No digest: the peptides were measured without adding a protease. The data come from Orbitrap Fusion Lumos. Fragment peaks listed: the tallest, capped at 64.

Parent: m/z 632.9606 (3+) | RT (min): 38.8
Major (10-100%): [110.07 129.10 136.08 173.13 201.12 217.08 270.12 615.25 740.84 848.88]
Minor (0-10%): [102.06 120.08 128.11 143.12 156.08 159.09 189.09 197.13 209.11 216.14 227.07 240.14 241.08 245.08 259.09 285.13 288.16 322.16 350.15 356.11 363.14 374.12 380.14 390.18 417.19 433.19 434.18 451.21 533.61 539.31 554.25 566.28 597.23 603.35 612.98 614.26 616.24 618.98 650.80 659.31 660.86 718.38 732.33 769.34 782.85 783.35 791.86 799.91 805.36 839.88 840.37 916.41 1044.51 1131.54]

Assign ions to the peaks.
270.12 = y2 +HN, 554.25 = y4 +HF, 769.34 = y6 +TN, 916.41 = y7 +F, 1044.51 = y8 +K, 1131.54 = y9 +S, 566.28 = y9^2+, 659.31 = y10^2+ +W, 805.36 = y12^2+ +EY, 848.88 = y13^2+ +S, 201.12 = b2 +SI, 288.16 = b3 +S, 417.19 = b4 +E, 740.84 = b12^2+, 650.80 = y10-NH3^2+, 839.88 = y13-H2O^2+, 840.37 = y13-NH3^2+, 732.33 = b12-NH3^2+, 173.13 = a2, 189.09 = internal SE-CO, 216.14 = internal SK, 217.08 = internal SE, 285.13 = internal HF, 322.16 = internal YW-CO, 350.15 = internal YW, 380.14 = internal SEY, 102.06 = imm E, 110.07 = imm H, 120.08 = imm F, 136.08 = imm Y, 159.09 = imm W

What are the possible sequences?
SISEYWSKFTNHFHN
Confidence: 99%

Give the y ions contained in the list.
y2, y4, y6, y7, y8, y9, y10, y12 and y13.